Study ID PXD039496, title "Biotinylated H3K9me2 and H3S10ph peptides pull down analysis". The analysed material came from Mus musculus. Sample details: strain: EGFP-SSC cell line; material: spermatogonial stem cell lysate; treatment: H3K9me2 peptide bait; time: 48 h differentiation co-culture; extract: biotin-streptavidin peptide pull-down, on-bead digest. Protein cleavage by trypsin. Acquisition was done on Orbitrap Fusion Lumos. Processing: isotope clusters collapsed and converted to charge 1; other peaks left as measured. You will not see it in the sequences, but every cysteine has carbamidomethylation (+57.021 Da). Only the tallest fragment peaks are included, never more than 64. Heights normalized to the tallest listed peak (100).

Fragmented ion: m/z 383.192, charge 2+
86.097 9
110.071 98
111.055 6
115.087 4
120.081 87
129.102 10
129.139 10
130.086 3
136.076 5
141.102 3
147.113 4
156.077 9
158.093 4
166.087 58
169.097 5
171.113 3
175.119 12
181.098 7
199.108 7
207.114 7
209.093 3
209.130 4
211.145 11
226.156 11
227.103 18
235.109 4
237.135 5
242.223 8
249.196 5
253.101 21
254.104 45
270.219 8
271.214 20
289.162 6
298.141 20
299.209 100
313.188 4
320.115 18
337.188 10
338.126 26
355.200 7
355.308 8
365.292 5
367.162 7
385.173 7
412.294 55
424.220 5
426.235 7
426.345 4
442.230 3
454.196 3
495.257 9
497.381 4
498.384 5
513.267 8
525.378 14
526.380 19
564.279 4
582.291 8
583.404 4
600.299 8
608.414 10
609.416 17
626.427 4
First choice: KPEASSF
Estimated probability: 95%
Modified residues: none | Monoisotopic mass: 764.3705 Da | Matched intensity: 27% | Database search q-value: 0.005 | Protein match: Ribosomal L1 domain-containing protein 1 (Rsl1d1, Q8BVY0) | Position in protein: 421-427 | Species: Mus musculus | Observed mass: 764.369 Da | Termini: one end was not made by the enzyme
Peaks accounted for:
ion	m/z
y1 +F	166.087
b2 +KP	226.156
b3 +E	355.200
b4 +A	426.235
b5 +S	513.267
b6 +S	600.299
y2-H2O	235.109
b2-NH3	209.130
b3-H2O	337.188
b5-H2O	495.257
b6-H2O	582.291
internal-PEA	298.141
internal-PEAS	385.173
immonium F	120.081